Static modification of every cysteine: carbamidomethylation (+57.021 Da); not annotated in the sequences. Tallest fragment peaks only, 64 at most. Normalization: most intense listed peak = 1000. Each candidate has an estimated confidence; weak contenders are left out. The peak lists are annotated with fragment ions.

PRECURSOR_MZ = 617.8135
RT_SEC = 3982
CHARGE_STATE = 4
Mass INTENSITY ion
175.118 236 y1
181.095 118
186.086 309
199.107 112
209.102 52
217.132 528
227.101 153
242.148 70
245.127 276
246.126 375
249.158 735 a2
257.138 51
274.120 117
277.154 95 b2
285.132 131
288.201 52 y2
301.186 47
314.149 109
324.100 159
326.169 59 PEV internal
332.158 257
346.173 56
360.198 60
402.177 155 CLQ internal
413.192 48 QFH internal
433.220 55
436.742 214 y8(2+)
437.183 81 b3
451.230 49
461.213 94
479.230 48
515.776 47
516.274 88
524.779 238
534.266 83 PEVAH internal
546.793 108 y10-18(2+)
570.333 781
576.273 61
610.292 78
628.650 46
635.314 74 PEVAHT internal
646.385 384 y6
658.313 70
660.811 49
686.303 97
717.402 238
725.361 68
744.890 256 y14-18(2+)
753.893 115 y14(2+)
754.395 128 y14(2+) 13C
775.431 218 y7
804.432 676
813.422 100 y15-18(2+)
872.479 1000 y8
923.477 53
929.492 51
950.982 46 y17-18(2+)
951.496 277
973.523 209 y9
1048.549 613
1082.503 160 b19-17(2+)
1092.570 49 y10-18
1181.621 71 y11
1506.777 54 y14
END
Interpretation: LYCLQFHPEVAHTPEGSTILR - almost certain, 99%
PTMs: only the fixed ones | Molecular formula: C111H170N30O32S | Precursor mass error: -2.8 ppm | Explained intensity: 41% | Bond coverage: 10 of 20 | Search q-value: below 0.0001 | Protein's organism: Nitrospira moscoviensis | Stretches of unproven order: L1-Y2, L4-H7, P8-V10, A11-H12, G16-I19
Apparently also in the isolation window: GQPFSFPLGAGR/2 at m/z 617.32, with b2 186.086, y4 360.198, y6 570.333, y7 717.402, y8 804.432, y9 951.496, y10 1048.549

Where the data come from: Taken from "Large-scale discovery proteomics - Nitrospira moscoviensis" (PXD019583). Sampled organism(s): Nitrospira moscoviensis. Experimental condition: run type: fraction series; strain: M-1; genome: NZ_CP011801.1; material: cells; medium: NOB mineral salts medium with nitrite; setting: membrane bioreactor, steady state; extract: soluble protein fraction, high pH reversed-phase fractionated; fraction: high pH fraction 6. The proteins were cleaved with trypsin. Spectra from Q Exactive.